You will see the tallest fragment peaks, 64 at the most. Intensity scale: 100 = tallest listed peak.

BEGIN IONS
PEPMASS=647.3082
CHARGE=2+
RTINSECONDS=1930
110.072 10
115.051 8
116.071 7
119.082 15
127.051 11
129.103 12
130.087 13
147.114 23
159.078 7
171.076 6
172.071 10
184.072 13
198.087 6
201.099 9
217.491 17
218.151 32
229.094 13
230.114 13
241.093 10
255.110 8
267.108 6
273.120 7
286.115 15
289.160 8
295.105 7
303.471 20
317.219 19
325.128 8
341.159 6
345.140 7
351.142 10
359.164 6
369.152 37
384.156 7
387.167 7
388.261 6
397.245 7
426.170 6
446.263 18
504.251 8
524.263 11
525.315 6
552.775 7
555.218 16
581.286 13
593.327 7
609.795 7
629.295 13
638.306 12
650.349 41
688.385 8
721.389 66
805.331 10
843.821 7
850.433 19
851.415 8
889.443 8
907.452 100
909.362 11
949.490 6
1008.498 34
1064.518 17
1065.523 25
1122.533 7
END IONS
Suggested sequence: GGGGGTGEAGFEVAK
Probability: 99%
Competing matches: none in contention
Mods: none | Chemical formula: C54H84N16O21 | Calculated mass: 1292.5997 Da | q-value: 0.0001 | Protein's organism: Drosophila melanogaster | Residues the ladder does not order: none
Fragment matches:
907.452 → y9
721.389 → y7
650.349 → y6
369.152 → b6-18
1008.498 → y10
218.151 → y2
1065.523 → y11
147.114 → y1
317.219 → y3
850.433 → y8
446.263 → y4
555.218 → b8-18
286.115 → b5
229.094 → b4
581.286 → y13-18^2
130.087 → y1-17
638.306 → prec-18^2
129.103 → y1-18
524.263 → y11-18^2
172.071 → b3
201.099 → a4
115.051 → b2
889.443 → y9-18
387.167 → b6
159.078 → int GT
273.120 → int GGGT
1122.533 → y12
609.795 → y14-18^2
593.327 → y5
552.775 → y12-18^2
426.170 → b7-18
Likely interfering peptide: TQDFNYHQLK (2+), giving b2 230.114, b3 345.140, y4 525.315, y7 949.490, y8 1064.518

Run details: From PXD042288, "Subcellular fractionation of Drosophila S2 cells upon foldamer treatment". The sample was prepared from Drosophila melanogaster. Experimental condition: material: cultured cells; medium: Schneider's Drosophila medium; time: 48 h. The peptides result from digestion with trypsin. MS/MS on Q Exactive HF, fragmentation by HCD.